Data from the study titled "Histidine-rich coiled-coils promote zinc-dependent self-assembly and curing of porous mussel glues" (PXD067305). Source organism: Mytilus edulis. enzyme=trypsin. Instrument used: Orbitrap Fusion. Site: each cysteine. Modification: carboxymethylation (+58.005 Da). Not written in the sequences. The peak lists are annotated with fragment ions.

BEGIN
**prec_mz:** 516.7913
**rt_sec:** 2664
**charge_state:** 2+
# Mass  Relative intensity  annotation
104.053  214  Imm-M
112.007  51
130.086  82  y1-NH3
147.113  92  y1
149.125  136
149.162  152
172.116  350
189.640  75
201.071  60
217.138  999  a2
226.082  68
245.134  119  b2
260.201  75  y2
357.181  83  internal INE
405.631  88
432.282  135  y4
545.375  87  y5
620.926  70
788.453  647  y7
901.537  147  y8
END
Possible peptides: {"MINELTALK": 0.99}
Formula: C45H81N11O14S; Calculated mass: 1031.5685 Da; Mass error: -0.5 ppm; Explained intensity: 72%; Cleavages seen: 6 of 8; Protein match: Paramyosin (MEDL_24660, A0A8S3RM96); Protein's organism: Mytilus edulis; Observed mass: 1031.568 Da; Stretches of unproven order: N3-E4, T6-A7